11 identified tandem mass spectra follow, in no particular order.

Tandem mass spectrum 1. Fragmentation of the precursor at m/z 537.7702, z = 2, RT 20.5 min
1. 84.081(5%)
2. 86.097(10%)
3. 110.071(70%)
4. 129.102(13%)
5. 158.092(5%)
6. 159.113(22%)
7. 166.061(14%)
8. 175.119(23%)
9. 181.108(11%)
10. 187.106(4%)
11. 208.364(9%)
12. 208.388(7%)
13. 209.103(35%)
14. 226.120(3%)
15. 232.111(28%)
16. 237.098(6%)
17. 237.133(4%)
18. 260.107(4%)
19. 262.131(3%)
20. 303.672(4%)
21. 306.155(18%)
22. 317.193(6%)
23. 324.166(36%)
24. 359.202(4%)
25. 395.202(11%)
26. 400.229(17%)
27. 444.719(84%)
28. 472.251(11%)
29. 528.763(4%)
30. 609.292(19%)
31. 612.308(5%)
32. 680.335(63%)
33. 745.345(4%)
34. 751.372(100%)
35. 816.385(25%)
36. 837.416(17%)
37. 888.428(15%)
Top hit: SVHAAYEAAR
Probability correct: 0.99
Could also be: none close
Calculated monoisotopic mass: 1073.5254 Da | Matched intensity: 74% | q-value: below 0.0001 | Precursor neutral mass: 1073.526 Da
Peak labels:
  751.372 y7
  444.719 y8(2+)
  110.071 H immonium
  680.335 y6
  324.166 b3
  209.103 int(HA)
  175.119 y1
  159.113 a2
  609.292 y5
  306.155 b3-18
  888.428 y8
  395.202 b4
  181.108 int(HA-28)
  317.193 y3
  158.092 y1-17
  528.763 precursor-18(2+)
  237.133 int(VH)
  187.106 b2

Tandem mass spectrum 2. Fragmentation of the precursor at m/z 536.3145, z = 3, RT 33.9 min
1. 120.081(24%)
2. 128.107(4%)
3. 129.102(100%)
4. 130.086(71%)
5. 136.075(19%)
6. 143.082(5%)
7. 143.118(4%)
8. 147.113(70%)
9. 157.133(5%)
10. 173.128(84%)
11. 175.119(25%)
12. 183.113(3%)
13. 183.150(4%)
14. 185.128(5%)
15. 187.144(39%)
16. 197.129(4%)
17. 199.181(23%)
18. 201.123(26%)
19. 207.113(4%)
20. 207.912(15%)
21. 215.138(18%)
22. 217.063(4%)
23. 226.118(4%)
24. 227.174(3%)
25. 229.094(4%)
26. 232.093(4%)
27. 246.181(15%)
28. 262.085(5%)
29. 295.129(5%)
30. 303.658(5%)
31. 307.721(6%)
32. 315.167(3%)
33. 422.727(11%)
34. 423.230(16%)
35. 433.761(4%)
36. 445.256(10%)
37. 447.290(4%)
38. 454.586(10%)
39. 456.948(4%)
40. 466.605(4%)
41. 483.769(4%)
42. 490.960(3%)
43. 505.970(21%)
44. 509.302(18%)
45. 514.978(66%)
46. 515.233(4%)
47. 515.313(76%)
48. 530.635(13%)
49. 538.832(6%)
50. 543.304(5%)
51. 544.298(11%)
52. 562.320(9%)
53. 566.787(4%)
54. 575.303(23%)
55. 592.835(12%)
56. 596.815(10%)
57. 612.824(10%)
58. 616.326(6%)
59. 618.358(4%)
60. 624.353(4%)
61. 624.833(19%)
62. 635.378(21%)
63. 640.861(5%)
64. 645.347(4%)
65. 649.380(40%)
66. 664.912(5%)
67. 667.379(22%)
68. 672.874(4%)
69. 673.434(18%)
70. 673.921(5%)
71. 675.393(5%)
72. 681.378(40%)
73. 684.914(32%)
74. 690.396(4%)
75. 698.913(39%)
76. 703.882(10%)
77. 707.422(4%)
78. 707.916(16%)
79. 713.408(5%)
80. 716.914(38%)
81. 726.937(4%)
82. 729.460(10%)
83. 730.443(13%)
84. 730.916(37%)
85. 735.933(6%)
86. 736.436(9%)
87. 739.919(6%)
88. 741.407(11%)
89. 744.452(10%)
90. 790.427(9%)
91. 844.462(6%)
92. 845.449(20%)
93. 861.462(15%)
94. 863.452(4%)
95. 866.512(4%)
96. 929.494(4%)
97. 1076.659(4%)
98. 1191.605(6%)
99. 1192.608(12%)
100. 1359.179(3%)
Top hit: M[Oxidation]NLRPLHDRVIVK
Probability correct: 0.99
Could also be: none close
Calculated monoisotopic mass: 1605.9137 Da | Matched intensity: 42% | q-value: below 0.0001 | Precursor neutral mass: 1605.922 Da
Peak labels:
  129.102 y1-18
  515.313 precursor-64(3+)+i
  130.086 y1-17
  147.113 y1
  514.978 precursor-64(3+)
  681.378 b11(2+)
  730.916 b12(2+)
  575.303 b9(2+)
  624.833 b10(2+)
  673.434 y11(2+)
  246.181 y2
  730.443 y12(2+)
  530.635 precursor-17(3+)
  741.407 b6
  729.460 y6
  307.721 y5(2+)
  616.326 b10-17(2+)
  538.832 y9(2+)
  262.085 b2
  713.408 a6
  664.912 y11-17(2+)
  929.494 b8-64
  566.787 b9-17(2+)
  866.512 y7
  672.874 b11-17(2+)
  1076.659 y9
  433.761 y7(2+)
Likely also present: TVTLSGSVADLDTKAK (3+), giving b2 201.123, y4 447.290, y5 562.320, y7 790.427, y8 861.462

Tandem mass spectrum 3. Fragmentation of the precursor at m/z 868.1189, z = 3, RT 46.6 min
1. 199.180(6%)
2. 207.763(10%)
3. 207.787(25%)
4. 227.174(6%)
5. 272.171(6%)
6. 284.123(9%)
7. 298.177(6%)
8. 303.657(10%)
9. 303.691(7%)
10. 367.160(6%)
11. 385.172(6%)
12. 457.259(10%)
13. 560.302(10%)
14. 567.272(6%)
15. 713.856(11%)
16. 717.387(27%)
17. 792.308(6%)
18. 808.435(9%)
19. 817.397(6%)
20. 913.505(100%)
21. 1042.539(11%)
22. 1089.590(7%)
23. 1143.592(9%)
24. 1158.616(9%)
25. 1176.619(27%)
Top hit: LLTPHDLGLDTPGETEPVTLEQAR
Probability correct: 0.90
Could also be: none close
Calculated monoisotopic mass: 2601.3286 Da | Matched intensity: 69% | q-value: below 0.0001 | Precursor neutral mass: 2601.335 Da
Peak labels:
  913.505 y8
  717.387 y6
  1176.619 b11
  1042.539 y9
  713.856 y13(2+)
  457.259 y8(2+)
  1143.592 y10
  1158.616 b11-18
  284.123 int(PGE)
  298.177 int(PVT)
  385.172 int(TPGE)
  199.180 a2
  227.174 b2

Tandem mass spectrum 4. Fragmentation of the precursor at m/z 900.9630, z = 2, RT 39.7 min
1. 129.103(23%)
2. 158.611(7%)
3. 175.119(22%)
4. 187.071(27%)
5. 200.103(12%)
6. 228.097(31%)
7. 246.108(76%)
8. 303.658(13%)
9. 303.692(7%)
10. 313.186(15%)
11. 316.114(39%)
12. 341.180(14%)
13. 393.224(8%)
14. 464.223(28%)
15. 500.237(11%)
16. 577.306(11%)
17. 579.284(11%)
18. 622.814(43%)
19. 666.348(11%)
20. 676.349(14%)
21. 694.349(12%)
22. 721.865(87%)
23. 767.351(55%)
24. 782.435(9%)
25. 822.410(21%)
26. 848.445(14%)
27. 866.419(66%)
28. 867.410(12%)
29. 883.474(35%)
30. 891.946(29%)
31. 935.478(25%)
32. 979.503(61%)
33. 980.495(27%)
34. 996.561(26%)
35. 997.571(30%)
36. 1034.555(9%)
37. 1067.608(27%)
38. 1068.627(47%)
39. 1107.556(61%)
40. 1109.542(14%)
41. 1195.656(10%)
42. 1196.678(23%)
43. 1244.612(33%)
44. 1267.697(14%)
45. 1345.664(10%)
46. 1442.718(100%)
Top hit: SGTLPTHQIVGMGEAFR
Probability correct: 0.99
Could also be: none close
Calculated monoisotopic mass: 1799.8989 Da | Matched intensity: 68% | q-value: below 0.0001 | Precursor neutral mass: 1799.911 Da
Peak labels:
  1442.718 y13
  721.865 y13(2+)
  246.108 b3
  866.419 y8
  979.503 y9
  1107.556 y10
  767.351 y7
  622.814 y11(2+)
  1244.612 y11
  228.097 b3-18
  891.946 precursor-18(2+)
  464.223 int(PTHQ)
  187.071 int(GE)
  935.478 b9
  175.119 y1
  822.410 b8
  848.445 y16-18(2+)
  676.349 b7-18
  341.180 b4-18
  694.349 b7
  577.306 int(PTHQI)
  579.284 y5
  1345.664 y12
  1034.555 b10
  393.224 y3

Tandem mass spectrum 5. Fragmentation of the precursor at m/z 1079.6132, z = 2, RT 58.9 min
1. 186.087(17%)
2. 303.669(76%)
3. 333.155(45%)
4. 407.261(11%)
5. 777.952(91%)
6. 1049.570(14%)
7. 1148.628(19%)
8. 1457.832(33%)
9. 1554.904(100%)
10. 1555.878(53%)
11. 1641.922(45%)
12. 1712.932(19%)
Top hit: ANFLASPPLVVAYAIAGNITR
Probability correct: 0.90
Could also be: none close
Calculated monoisotopic mass: 2157.1946 Da | Matched intensity: 72% | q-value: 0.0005 | Precursor neutral mass: 2157.212 Da
Peak labels:
  1554.904 y15
  777.952 y15(2+)
  1641.922 y16
  333.155 b3
  1457.832 y14
  1148.628 y11
  186.087 b2
  1049.570 y10
  407.261 int(PPLV)

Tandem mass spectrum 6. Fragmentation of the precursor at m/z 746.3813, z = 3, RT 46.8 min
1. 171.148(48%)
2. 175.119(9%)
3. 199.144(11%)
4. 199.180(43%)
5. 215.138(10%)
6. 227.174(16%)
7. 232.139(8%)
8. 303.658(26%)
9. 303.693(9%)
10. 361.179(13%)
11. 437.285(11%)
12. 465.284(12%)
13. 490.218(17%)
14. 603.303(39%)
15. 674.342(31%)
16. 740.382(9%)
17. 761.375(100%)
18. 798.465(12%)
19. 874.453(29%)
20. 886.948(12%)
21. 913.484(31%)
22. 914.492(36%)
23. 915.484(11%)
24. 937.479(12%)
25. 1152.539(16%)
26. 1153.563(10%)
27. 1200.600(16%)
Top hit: VVDSKVTDQIDYLSAIEEGR
Probability correct: 0.99
Could also be: none close
Calculated monoisotopic mass: 2236.1223 Da | Matched intensity: 58% | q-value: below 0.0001 | Precursor neutral mass: 2236.122 Da
Peak labels:
  761.375 y7
  171.148 a2
  603.303 y5
  674.342 y6
  874.453 y8
  490.218 y4
  1152.539 y10
  1200.600 b11
  361.179 y3
  199.144 b2
  175.119 y1
  740.382 precursor-18(3+)
  232.139 y2

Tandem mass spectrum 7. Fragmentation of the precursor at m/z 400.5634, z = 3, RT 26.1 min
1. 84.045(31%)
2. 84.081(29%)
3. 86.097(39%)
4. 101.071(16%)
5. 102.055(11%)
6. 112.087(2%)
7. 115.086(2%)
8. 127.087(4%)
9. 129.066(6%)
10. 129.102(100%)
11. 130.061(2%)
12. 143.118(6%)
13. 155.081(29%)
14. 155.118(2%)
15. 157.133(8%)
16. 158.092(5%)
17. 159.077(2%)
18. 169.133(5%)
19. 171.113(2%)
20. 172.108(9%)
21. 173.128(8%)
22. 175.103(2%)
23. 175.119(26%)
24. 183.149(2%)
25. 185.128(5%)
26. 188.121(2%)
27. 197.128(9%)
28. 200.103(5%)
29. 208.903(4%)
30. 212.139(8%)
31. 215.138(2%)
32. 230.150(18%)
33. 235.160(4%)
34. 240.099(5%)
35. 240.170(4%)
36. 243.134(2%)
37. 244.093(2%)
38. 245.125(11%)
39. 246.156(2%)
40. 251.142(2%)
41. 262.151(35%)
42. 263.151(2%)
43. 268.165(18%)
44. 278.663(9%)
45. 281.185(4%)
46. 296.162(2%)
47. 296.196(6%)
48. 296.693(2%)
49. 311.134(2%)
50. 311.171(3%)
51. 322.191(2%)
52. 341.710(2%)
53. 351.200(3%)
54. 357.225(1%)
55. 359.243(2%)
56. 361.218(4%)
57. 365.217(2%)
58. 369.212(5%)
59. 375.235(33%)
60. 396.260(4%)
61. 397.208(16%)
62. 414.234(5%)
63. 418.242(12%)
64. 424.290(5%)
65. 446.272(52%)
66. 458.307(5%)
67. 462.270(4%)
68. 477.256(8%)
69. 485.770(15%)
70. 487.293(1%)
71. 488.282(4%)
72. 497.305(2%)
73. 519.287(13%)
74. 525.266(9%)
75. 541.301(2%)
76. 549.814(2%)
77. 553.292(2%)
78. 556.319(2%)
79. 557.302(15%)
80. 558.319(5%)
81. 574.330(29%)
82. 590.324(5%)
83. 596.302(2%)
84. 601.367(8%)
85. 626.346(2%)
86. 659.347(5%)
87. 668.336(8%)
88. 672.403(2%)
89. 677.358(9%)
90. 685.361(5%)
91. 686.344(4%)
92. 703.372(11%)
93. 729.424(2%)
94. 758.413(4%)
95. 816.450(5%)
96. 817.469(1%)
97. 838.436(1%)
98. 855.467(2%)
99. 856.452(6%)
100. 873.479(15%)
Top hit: TKPGLEQAISR
Probability correct: 0.99
Could also be: none close
Calculated monoisotopic mass: 1198.6670 Da | Matched intensity: 65% | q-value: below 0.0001 | Precursor neutral mass: 1198.668 Da
Peak labels:
  446.272 y4
  86.097 L/I immonium
  262.151 y2
  375.235 y3
  84.045 E-18 immonium
  84.081 K-17 immonium
  155.081 int(PG)
  574.330 y5
  175.119 y1
  230.150 b2
  268.165 int(PGL)
  397.208 int(PGLE)
  101.071 Q immonium
  485.770 y9(2+)
  557.302 y5-17
  873.479 y8
  102.055 E immonium
  703.372 y6
  245.125 y2-17
  525.266 int(PGLEQ)
  172.108 int(QA-28)
  278.663 y5-18(2+)
  477.256 y9-17(2+)
  157.133 int(AI-28)
  212.139 b2-18
  856.452 y8-17
  143.118 int(GL-28)
  816.450 y7
  158.092 y1-17
  685.361 y6-18
  185.128 int(AI)
  200.103 int(QA)
  127.087 int(PG-28)
  686.344 y6-17
  396.260 int(KPGL)
  541.301 y10-17(2+)
  171.113 int(GL)
  556.319 y5-18
  596.302 int(PGLEQA)
  549.814 y10(2+)
  188.121 y3(2+)
  855.467 y8-18
  626.346 b6
  112.087 R-17 immonium
  497.305 b5
  243.134 int(LE)
  215.138 int(LE-28)
  357.225 y3-18
Likely also present: AGDVVAIR (2+), giving b2 129.066, b3 244.093, y4 458.307, y6 672.403, y7 729.424

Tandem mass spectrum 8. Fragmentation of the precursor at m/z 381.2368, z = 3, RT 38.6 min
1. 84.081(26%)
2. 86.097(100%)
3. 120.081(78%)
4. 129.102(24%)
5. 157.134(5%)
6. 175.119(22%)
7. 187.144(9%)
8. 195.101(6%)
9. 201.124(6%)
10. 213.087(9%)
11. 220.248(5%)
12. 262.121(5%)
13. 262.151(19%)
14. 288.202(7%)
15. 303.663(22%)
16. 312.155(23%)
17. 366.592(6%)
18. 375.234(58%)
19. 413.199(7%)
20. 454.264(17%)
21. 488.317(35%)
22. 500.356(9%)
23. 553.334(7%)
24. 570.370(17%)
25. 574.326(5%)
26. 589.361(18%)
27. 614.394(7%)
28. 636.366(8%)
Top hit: KLPDVTILSR
Probability correct: 0.99
Could also be: none close
Calculated monoisotopic mass: 1140.6867 Da | Matched intensity: 64% | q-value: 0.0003 | Precursor neutral mass: 1140.689 Da
Peak labels:
  86.097 L/I immonium
  375.234 y3
  488.317 y4
  84.081 K-17 immonium
  312.155 int(PDV)
  175.119 y1
  262.151 y2
  589.361 y5
  454.264 b4
  213.087 int(PD)
  636.366 b6-18
  553.334 b5
  413.199 int(PDVT)
  201.124 int(VT)

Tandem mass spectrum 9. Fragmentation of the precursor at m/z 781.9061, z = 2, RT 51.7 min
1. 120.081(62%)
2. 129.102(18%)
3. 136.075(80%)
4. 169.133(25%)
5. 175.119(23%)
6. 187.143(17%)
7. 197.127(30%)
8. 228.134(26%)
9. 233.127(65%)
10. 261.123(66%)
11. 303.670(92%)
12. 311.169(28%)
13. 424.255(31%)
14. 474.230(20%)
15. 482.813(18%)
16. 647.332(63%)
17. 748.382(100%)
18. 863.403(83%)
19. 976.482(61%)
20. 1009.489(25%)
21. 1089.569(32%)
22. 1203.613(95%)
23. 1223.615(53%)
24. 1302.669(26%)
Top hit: YPVNLLDTPFPMR
Probability correct: 0.99
Could also be: none close
Calculated monoisotopic mass: 1561.7963 Da | Matched intensity: 80% | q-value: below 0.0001 | Precursor neutral mass: 1561.798 Da
Peak labels:
  748.382 y6
  1203.613 y10
  863.403 y7
  136.075 Y immonium
  261.123 b2
  233.127 a2
  647.332 y5
  120.081 F immonium
  976.482 y8
  1089.569 y9
  424.255 int(PVNL)
  197.127 int(PV)
  311.169 int(PVN)
  1302.669 y11
  228.134 int(NL)
  169.133 int(PV-28)
  175.119 y1
  474.230 b4

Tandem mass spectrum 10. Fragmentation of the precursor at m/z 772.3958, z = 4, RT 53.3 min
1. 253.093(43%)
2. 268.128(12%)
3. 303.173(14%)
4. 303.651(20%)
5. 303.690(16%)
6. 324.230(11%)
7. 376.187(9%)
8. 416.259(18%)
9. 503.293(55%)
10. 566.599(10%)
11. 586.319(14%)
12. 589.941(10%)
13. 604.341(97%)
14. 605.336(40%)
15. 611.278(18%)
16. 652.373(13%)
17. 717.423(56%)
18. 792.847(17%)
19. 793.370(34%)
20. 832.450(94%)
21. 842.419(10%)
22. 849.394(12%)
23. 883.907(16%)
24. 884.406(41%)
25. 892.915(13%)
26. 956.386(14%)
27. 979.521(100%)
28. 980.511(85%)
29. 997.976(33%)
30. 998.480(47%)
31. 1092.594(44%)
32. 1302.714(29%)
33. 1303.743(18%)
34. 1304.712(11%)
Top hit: DHTGTVSEESKPSTQLSPLLFDLTSLQR
Probability correct: 0.99
Could also be: none close
Calculated monoisotopic mass: 3085.5568 Da | Matched intensity: 71% | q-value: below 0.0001 | Precursor neutral mass: 3085.554 Da
Peak labels:
  979.521 y8
  604.341 y5
  832.450 y7
  717.423 y6
  503.293 y4
  998.480 b19(2+)+i
  1092.594 y9
  253.093 b2
  884.406 b17-17(2+)
  997.976 b19(2+)
  611.278 b6
  416.259 y3
  792.847 b15(2+)
  883.907 b17-18(2+)
  303.173 y2
  586.319 y5-18
  956.386 b9
  892.915 b17(2+)
  849.394 b16(2+)
  566.599 b16(3+)
  376.187 int(LFD)

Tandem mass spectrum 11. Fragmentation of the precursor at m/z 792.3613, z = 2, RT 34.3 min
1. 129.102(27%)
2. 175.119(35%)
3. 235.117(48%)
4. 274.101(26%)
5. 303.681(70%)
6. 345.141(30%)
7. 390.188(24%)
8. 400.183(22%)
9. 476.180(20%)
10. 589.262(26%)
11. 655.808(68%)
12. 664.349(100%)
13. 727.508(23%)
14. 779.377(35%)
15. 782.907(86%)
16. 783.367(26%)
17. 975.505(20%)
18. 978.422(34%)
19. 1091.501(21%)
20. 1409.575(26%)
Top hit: SGEAMITDDFGRER
Probability correct: 0.99
Could also be: none close
Calculated monoisotopic mass: 1582.7046 Da | Matched intensity: 55% | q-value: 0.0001 | Precursor neutral mass: 1582.708 Da
Peak labels:
  664.349 y5
  655.808 y11(2+)
  779.377 y6
  175.119 y1
  978.422 y8-17
  345.141 b4
  274.101 b3
  589.262 b6
  1409.575 b13
  1091.501 y9-17
  476.180 b5

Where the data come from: The biological material was derived from Burkholderia sp. H5.7(2011). Proteins were cut into peptides with trypsin. MS instrument: Q Exactive.